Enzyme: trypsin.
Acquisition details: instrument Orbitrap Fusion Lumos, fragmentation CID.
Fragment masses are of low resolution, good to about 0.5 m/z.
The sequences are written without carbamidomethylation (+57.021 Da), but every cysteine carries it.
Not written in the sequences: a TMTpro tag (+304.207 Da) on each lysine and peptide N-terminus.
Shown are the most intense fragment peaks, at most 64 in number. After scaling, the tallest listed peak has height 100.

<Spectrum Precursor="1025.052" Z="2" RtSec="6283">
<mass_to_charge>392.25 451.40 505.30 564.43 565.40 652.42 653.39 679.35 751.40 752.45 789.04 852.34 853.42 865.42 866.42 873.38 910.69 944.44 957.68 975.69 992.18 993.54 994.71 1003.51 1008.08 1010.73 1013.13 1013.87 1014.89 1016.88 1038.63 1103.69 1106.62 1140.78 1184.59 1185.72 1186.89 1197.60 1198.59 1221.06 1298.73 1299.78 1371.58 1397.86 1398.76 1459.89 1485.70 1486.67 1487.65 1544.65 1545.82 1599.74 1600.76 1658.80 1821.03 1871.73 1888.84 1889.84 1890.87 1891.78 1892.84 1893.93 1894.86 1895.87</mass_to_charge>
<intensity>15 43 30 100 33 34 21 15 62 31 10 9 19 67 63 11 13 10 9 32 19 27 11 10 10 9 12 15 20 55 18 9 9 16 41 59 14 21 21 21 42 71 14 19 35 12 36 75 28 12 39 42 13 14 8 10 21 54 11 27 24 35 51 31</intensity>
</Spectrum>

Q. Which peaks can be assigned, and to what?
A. 564.43 -> y2 | 865.42 -> y4 | 751.40 -> b4 | 1016.88 -> parent-17^2+ | 451.40 -> y1 | 1298.73 -> y8 | 1184.59 -> b8 | 1485.70 -> b10 | 652.42 -> b3 | 565.40 -> y2 isotope | 752.45 -> b4 isotope | 505.30 -> b2 | 1197.60 -> y7 | 1397.86 -> y9 | 392.25 -> b1 | 679.35 -> y3 | 1544.65 -> y10

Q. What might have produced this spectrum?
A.
1) SIFVTCGDWDLK, near certain, 99%

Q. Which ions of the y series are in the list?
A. y1, y2, y3, y4, y7, y8, y9 and y10.

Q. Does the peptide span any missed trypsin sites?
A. Missed sites: 0.

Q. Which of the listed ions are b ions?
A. b1, b2, b3, b4, b8 and b10.

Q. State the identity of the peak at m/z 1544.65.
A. The peak at m/z 1544.65 is the ion y10, which here means the last 10 residues (FVTCGDWDLK), charge 1+.